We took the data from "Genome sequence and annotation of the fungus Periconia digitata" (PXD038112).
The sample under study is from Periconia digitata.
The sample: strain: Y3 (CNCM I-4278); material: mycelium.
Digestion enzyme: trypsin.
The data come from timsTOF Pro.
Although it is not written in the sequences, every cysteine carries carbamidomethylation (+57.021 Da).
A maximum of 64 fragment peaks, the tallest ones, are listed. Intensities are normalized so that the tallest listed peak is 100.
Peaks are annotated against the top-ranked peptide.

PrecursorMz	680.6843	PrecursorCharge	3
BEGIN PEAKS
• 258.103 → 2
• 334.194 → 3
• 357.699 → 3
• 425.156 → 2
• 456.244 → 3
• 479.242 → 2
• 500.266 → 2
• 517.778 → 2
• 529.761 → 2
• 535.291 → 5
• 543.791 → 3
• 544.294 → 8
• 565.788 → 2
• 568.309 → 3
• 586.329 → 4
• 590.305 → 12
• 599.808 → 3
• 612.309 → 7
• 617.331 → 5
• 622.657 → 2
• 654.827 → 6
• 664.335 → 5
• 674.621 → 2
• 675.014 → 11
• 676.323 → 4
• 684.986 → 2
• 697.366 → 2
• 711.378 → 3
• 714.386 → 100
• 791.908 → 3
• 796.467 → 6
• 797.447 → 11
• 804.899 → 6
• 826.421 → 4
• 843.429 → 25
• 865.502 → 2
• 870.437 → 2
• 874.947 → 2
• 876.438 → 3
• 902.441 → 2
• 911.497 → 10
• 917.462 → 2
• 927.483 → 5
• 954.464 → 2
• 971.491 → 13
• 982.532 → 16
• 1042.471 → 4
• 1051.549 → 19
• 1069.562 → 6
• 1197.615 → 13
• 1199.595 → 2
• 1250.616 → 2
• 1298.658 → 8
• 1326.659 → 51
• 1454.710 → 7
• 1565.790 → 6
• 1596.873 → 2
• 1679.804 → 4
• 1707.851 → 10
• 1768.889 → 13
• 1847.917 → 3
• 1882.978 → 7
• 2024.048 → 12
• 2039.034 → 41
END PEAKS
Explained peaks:
m/z 617.331: y5+
m/z 714.386: y6+ +P
m/z 357.699: y6++
m/z 843.429: y7+ +E
m/z 971.491: y8+ +Q
m/z 529.761: y9++ +S
m/z 1454.710: y13+
m/z 791.908: y14++ +K
m/z 1768.889: y15+ +W
m/z 586.329: b5+
m/z 796.467: b7+ +PI
m/z 911.497: b8+ +D
m/z 456.244: b8++
m/z 982.532: b9+ +A
m/z 1069.562: b10+ +S
m/z 535.291: b10++
m/z 1197.615: b11+ +Q
m/z 1326.659: b12+ +E
m/z 804.899: b15++ +PGQ
m/z 1707.851: b16+ +V
m/z 697.366: y6-NH3+
m/z 954.464: y8-NH3+
m/z 1565.790: y14-NH3+
m/z 876.438: y15-NH3++
m/z 568.309: b5-H2O+
m/z 1051.549: b10-H2O+
m/z 590.305: b11-H2O++
m/z 654.827: b12-H2O++
m/z 1298.658: a12+
m/z 675.014: p-NH3+++
Plausible peptides:
  TGIWKPIDASQEPGQVWK: 0.99
Modified residues: none | Precursor mass error: -8.1 ppm | Share of listed intensity explained: 70% | From protein: Adenylate kinase (ADK1, A0A9W4UA43) | Protein positions: 304-321